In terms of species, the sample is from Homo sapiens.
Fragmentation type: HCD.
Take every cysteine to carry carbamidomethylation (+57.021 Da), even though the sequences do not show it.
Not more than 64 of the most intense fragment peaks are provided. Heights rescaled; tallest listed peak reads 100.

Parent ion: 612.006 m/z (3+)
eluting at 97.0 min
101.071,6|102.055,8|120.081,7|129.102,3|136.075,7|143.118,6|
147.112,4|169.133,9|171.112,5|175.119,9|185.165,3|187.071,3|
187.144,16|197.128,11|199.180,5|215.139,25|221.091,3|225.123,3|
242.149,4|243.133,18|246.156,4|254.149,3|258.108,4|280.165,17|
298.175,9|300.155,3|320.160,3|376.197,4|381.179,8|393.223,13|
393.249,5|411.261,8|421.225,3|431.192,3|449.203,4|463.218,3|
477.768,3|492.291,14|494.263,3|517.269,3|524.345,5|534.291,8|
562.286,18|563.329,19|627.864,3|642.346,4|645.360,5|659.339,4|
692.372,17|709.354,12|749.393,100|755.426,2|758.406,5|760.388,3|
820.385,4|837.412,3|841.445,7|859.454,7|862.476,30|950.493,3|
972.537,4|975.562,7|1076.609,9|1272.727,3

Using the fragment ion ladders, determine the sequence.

Precursor (3+) at m/z 612.006: neutral mass 1832.996 Da.

y ladder, starting at 19.018 for water plus a proton, read from the C-terminus:
y1 175.119: +156.101 = R
y2 246.156: +71.037 = A
y3 393.223: +147.067 = F
y4 492.291: +99.068 = V
y5 563.329: +71.038 = A
y6 692.372: +129.043 = E
y7 749.393: +57.021 = G
y8 862.476: +113.083 = L/I
y9 975.562: +113.086 = L/I
y10 1076.609: +101.047 = T
y12 1272.727: +196.118 = tentatively P + V, order unknown
Going from the last y ion to the whole peptide (MH+): 561.28 = a gap that this step does not resolve

b ions, from the N-terminus, starting at a proton (1.007):
b2 243.133: +242.126 = tentatively E + L/I, or K + N, order unknown
b4 463.218: +220.085 = tentatively G + Y, order unknown
b5 562.286: +99.068 = V
b6 659.339: +97.053 = P
b7 758.406: +99.067 = V
b8 859.454: +101.048 = T
b9 972.537: +113.083 = L/I

These singly charged ions give only part of the sequence: <242.126><220.085>VPVTLLGEAVFAR. Mass does not tell L from I, so L stands for either.

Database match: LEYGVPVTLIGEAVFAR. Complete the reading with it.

242.126 = LE (calculated 242.127)
220.085 = YG (calculated 220.085)
Total: 1833.004 Da calculated, 1832.996 Da from the precursor.

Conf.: high
Peak annotations: immonium E 102.055 | immonium F 120.081 | immonium Y 136.075 | int. IG-CO 143.118 | int. VP-CO 169.133 | int. IG 171.112 | y(1) 175.119 | int. GE 187.071 | int. VP 197.128 | a(2) 215.139 | int. YG 221.091 | b(2)-H2O 225.123 | b(2) 243.133 | y(2) 246.156 | int. GVP 254.149 | int. GEA 258.108 | int. PVT-H2O 280.165 | int. PVT 298.175 | int. IGE 300.155 | int. YGV 320.160 | y(3)-NH3 376.197 | y(3) 393.223 | int. PVTL 411.261 | int. EYGV 449.203 | b(4) 463.218 | y(4) 492.291 | int. PVTLI 524.345 | a(5) 534.291 | b(5) 562.286 | y(5) 563.329 | y(12)-H2O 2+ 627.864 | b(6) 659.339 | y(6) 692.372 | y(7) 749.393 | b(7) 758.406 | b(8)-H2O 841.445 | b(8) 859.454 | y(8) 862.476 | b(9) 972.537 | y(9) 975.562 | y(10) 1076.609 | y(12) 1272.727